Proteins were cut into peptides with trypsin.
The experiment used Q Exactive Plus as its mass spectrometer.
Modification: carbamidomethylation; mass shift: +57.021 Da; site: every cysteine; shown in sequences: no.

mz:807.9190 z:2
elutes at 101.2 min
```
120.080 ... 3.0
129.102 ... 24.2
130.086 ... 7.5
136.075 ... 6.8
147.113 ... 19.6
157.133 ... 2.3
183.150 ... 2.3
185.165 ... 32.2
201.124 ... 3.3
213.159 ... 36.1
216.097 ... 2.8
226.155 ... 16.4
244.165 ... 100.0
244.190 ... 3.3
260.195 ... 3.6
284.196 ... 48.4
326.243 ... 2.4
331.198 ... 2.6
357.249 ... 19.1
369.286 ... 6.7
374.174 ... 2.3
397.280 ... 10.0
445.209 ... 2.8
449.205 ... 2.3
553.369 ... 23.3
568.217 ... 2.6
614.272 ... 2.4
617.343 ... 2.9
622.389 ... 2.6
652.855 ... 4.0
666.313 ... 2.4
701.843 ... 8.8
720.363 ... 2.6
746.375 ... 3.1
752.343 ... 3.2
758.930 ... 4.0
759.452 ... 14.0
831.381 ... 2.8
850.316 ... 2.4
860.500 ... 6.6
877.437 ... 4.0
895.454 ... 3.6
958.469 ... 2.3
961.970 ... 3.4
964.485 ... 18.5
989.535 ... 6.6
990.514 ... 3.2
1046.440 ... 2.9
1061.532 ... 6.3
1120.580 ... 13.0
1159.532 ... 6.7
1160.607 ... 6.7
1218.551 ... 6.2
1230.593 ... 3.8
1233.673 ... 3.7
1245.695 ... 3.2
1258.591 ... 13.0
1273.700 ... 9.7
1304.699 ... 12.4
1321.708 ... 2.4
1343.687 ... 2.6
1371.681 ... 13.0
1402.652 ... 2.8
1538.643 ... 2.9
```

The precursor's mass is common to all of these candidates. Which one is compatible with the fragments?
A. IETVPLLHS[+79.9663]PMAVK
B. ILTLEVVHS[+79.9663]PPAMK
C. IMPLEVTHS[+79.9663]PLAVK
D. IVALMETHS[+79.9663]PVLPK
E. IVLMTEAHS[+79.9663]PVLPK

Option D, IVALMETHS[+79.9663]PVLPK. Count of matched b and y ions: 1 for A, 1 for B, 1 for C, 15 for D and 13 for E.

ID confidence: 99%
Fragment matches: {"147.113": "y1 +K", "244.165": "y2 +P", "357.249": "y3 +L", "553.369": "y5 +PV", "720.363": "y6 +S[+79.9663]", "958.469": "y8 +TH", "1218.551": "y10 +ME", "666.313": "y11++ +L", "701.843": "y12++ +A", "213.159": "b2 +IV", "284.196": "b3 +A", "397.280": "b4 +L", "1159.532": "b10", "1258.591": "b11 +V", "1371.681": "b12 +L", "129.102": "y1-H2O", "130.086": "y1-NH3", "226.155": "y2-H2O", "622.389": "y6-H3PO4", "759.452": "y7-H3PO4", "860.500": "y8-H3PO4", "989.535": "y9-H3PO4", "1120.580": "y10-H3PO4", "1233.673": "y11-H3PO4", "617.343": "y11-H3PO4++", "1304.699": "y12-H3PO4", "652.855": "y12-H3PO4++", "964.485": "b9-H3PO4", "1061.532": "b10-H3PO4", "1160.607": "b11-H3PO4", "1273.700": "b12-H3PO4", "185.165": "a2", "369.286": "a4", "1230.593": "a11", "758.930": "prec-H3PO4++", "374.174": "int LME", "445.209": "int ALME"}